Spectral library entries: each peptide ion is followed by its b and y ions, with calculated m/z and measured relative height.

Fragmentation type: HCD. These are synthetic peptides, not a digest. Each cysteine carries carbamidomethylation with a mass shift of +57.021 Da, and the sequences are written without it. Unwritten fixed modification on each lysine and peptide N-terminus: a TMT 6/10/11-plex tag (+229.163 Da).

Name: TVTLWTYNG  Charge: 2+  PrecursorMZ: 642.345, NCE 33
[190.082, 30] [y2]
[331.218, 11] [b1]
[353.146, 11] [y3]
[430.286, 13] [b2]
[531.334, 37] [b3]
[644.418, 100] [b4]
[830.497, 51] [b5]
[931.545, 55] [b6]

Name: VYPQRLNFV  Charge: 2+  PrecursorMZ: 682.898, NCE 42
[118.086, 1] [y1]
[265.155, 7] [y2]
[329.239, 2] [b1]
[437.261, 12] [b5++]
[492.302, 100] [b2]
[550.824, 6] [b7++]
[589.355, 2] [b3]
[624.359, 2] [b8++]
[648.383, 3] [y5]
[717.413, 11] [b4]
[776.441, 3] [y6]
[873.494, 32] [y7]
[1036.557, 2] [y8]

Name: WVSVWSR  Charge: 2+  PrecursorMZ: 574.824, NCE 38
[175.119, 100] [y1]
[262.151, 13] [y2]
[416.250, 61] [b1]
[448.230, 16] [y3]
[515.318, 41] [b2]
[547.299, 7] [y4]
[602.350, 84] [b3]
[634.331, 38] [y5]
[701.418, 86] [b4]
[733.399, 53] [y6]
[887.498, 20] [b5]

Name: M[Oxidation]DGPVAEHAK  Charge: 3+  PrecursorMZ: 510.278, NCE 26
[292.690, 92] [y3++]
[357.211, 12] [y4++]
[376.276, 52] [y1]
[392.729, 24] [y5++]
[447.313, 100] [y2]
[492.233, 24] [b2]
[519.301, 40] [y8++]
[541.761, 44] [b8++]
[549.254, 16] [b3]
[577.279, 24] [b9++]
[584.372, 36] [y3]
[713.414, 12] [y4]
[745.375, 20] [b5]
[784.451, 8] [y5]
[816.412, 12] [b6]
[945.455, 48] [b7]

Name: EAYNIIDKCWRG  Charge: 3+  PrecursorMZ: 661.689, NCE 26
[359.213, 9] [b1]
[418.220, 4] [y3]
[430.250, 5] [b2]
[468.258, 100] [y5++]
[695.877, 6] [y9++]
[703.408, 17] [b8++]
[707.356, 21] [b4]
[777.408, 9] [y10++]
[783.424, 12] [b9++]
[812.927, 14] [y11++]
[820.440, 17] [b5]
[876.463, 7] [b10++]
[1048.551, 53] [b7]
[1050.535, 9] [y6]

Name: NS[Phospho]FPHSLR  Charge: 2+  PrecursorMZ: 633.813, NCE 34
[175.119, 100] [y1]
[288.203, 23] [y2]
[344.213, 54] [b1]
[375.235, 21] [y3]
[446.699, 9] [b5++]
[490.215, 5] [b6++]
[511.211, 13] [b2]
[512.294, 9] [y4]
[609.347, 84] [y5]
[756.415, 74] [y6]

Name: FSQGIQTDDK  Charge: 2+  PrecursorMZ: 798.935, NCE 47
[376.276, 100] [y1]
[377.239, 77] [b1]
[464.271, 45] [b2]
[491.303, 36] [y2]
[592.329, 36] [b3]
[606.330, 9] [y3]
[649.351, 54] [b4]
[707.377, 10] [y4]
[762.435, 10] [b5]
[835.436, 3] [y5]
[890.493, 5] [b6]
[948.520, 2] [y6]
[1005.541, 2] [y7]
[1221.595, 1] [b9]